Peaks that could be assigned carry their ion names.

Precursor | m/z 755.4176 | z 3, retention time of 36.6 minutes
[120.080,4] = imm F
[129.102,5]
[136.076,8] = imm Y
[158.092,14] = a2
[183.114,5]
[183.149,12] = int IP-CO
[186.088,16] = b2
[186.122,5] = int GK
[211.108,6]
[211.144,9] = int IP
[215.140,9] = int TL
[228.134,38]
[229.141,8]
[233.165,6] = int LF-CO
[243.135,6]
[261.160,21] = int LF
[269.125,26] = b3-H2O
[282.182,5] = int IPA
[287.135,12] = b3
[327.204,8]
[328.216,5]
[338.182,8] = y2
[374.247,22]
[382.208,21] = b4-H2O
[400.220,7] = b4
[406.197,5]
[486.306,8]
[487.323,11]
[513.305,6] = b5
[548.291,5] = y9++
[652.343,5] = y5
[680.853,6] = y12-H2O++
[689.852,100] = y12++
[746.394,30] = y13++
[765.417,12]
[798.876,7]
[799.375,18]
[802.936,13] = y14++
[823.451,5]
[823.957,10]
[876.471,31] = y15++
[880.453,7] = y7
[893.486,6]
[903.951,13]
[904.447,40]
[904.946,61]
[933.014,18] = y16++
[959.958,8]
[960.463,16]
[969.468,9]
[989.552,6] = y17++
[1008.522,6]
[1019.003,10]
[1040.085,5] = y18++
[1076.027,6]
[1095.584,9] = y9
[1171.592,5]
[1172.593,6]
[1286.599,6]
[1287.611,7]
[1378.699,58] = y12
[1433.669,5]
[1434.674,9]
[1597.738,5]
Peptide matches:
1. NATLLFLIPADSKDIGKEYR: 99%
PTMs: none
Theoretical neutral mass: 2263.2212 Da
Error: +4.3 ppm
Explained intensity: 55%
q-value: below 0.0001
Protein: GTPase Obg (obg, F0REG0)
Species: Cellulophaga lytica
Observed mass: 2263.231 Da
Order not shown by the fragments: N1-A2, P9-D11, S12-K13, D14-I15, G16-E18, Y19-R20

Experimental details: Organisms in this study: Cellulophaga lytica and Pseudosulfitobacter pseudonitzschiae. Recorded for this sample: material: cells from agar colonies; medium: RMAR agar (1.2% agar). Digestion was done with trypsin. Mass spectrometer: Orbitrap Exploris 480. Fragmentation method: HCD.